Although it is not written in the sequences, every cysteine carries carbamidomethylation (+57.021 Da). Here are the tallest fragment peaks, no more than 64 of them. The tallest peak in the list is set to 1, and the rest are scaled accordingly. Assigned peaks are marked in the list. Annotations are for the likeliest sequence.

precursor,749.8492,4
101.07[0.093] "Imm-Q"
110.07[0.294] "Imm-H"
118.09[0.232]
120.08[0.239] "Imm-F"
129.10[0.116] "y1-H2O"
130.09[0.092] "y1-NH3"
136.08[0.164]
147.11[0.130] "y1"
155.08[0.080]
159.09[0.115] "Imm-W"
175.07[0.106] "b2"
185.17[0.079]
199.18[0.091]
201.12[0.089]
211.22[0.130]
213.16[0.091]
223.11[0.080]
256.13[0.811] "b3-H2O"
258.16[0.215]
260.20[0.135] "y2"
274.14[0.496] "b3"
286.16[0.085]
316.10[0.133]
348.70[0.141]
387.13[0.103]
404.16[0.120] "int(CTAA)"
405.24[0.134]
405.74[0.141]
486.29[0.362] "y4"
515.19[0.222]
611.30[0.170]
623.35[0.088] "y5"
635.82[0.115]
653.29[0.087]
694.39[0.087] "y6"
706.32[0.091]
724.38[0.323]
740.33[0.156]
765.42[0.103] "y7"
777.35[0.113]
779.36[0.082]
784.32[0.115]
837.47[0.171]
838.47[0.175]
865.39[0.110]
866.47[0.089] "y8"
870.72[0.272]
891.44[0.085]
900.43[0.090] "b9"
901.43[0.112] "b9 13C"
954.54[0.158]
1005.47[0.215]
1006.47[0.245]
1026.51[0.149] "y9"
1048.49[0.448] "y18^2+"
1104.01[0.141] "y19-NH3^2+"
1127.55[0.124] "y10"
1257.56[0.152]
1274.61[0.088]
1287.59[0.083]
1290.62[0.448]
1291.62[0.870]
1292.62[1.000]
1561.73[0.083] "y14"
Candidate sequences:
1) SSVLPGCAQPWNHGETFTCTAAHPELK via the M+1 peak	0.50
2) SSVLPGCAQ(deam)PWNHGETFTCTAAHPELK	0.30
3) SSVLPGCAQPWN(deam)HGETFTCTAAHPELK	0.05
Precursor neutral mass: 2995.368 Da (M+1 peak)

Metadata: Species of origin: Homo sapiens. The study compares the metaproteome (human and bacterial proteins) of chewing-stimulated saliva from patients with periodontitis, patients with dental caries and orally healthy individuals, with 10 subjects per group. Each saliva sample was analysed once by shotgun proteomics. Conditions of this sample: material: stimulated saliva; extract: LysC and trypsin digest; method: nano-LC C18 reversed phase, Q Exactive HF, top12 DDA HCD. Note that fragmentation was by HCD.